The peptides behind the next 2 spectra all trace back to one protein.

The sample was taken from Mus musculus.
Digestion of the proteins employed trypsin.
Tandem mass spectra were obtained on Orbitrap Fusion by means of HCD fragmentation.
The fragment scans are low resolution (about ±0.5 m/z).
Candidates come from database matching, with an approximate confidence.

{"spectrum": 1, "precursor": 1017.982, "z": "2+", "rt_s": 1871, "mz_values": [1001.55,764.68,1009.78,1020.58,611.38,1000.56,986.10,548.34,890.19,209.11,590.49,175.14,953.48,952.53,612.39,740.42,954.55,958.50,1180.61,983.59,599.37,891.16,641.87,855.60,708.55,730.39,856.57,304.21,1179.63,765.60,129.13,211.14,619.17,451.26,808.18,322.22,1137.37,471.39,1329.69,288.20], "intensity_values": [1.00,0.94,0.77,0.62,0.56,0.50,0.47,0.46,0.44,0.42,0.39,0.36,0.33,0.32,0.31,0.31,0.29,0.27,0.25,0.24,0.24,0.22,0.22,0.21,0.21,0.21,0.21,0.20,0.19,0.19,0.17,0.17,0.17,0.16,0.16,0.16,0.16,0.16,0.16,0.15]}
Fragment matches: y1 175.14, y2 288.20, y5 611.38, y6 740.42, y7 855.60, y8 952.53, b2 209.11, b3 322.22, b4 451.26, b11 1180.61, b3-H2O 304.21
Peptide matches:
#1 HALEQQTCATPDEPPELR 99%

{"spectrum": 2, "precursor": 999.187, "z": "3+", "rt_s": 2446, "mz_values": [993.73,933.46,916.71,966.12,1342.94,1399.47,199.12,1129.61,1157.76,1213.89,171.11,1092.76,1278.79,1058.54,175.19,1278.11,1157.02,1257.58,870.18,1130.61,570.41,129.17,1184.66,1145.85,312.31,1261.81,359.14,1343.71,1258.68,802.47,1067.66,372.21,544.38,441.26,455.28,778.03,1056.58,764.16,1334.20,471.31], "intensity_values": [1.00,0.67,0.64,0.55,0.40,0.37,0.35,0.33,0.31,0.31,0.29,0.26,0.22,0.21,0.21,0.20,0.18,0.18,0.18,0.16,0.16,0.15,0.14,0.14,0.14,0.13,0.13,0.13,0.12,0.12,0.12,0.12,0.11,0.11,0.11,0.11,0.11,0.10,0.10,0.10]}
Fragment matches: y1 175.19, y4 544.38, y6 802.47, y8 1058.54, y9 1129.61, y10 1257.58, y19++ 1092.76, y20++ 1157.02, y21++ 1213.89, y22++ 1278.11, y23++ 1342.94, y24++ 1399.47, y24+++ 933.46, y25+++ 966.12, b2 199.12, b3 312.31, b4 441.26, b5 570.41, b10 1184.66, b14++ 778.03, b16++ 870.18, a2 171.11, y9 isotope 1130.61, y10 isotope 1258.68
Peptide matches:
#1 VVLEELESERGKGQALQAQQEEQQLR 99%

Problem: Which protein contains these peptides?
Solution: Pericentrin (Pcnt, P48725).